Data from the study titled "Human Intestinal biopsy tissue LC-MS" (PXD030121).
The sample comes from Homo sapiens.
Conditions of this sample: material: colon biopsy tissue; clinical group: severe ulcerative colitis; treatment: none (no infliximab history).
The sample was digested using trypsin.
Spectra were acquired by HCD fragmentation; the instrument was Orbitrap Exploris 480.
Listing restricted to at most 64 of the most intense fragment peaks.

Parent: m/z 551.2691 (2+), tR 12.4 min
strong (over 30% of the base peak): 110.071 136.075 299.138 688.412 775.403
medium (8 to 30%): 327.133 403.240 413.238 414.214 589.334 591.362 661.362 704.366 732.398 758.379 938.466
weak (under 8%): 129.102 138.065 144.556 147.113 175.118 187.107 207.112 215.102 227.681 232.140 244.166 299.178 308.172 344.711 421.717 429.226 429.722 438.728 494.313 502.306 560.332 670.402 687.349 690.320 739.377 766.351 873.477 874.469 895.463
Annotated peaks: [(175.118, "y1+"), (232.140, "y2+"), (403.240, "y3+"), (502.306, "y4+"), (589.334, "y5+"), (704.366, "y6+"), (775.403, "y7+"), (938.466, "y8+"), (327.133, "b2+"), (758.379, "y7-NH3+"), (299.138, "a2+"), (187.107, "int SV"), (136.075, "Imm-Y")]
Proposed peptide: YYADSVK[Carbamyl]GR (90%)
Chemical formula: C48H72N14O16; Error: -1.3 ppm; Bonds covered: 8 of 8